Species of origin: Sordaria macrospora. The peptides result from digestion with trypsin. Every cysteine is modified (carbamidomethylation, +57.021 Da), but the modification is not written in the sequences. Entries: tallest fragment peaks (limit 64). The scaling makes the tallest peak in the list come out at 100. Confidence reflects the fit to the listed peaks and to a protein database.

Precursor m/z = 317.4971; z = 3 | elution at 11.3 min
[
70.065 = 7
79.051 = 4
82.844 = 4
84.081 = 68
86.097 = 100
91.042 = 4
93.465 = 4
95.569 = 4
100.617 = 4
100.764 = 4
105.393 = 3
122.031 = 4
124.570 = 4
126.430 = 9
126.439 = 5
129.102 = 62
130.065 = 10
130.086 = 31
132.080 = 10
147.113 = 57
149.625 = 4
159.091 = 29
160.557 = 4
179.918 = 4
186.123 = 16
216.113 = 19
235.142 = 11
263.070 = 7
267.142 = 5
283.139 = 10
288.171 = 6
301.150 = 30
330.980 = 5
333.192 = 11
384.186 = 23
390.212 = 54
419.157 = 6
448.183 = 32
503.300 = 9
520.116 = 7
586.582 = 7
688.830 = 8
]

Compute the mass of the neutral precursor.
That works out to 949.469 Da: (m/z − 1.00728) × 3.

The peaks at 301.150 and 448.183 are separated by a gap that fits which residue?
They sit 147.033 apart, and that matches methionine (M) with oxidation (residue mass 147.035).

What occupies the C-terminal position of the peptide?
Lysine, symbol K.

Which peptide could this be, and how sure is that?
  GKDM[Oxidation]LGWK	near certain, 99%

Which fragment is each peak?
147.113	y1 +K
333.192	y2 +W
390.212	y3 +G
503.300	y4 +L
186.123	b2 +GK
301.150	b3 +D
448.183	b4 +M[Oxidation]
129.102	y1-18
130.086	y1-17
283.139	b3-18
384.186	b4-64
263.070	int. DM[Oxidation]
84.081	imm(K-17)
86.097	imm(L/I)
159.091	imm(W)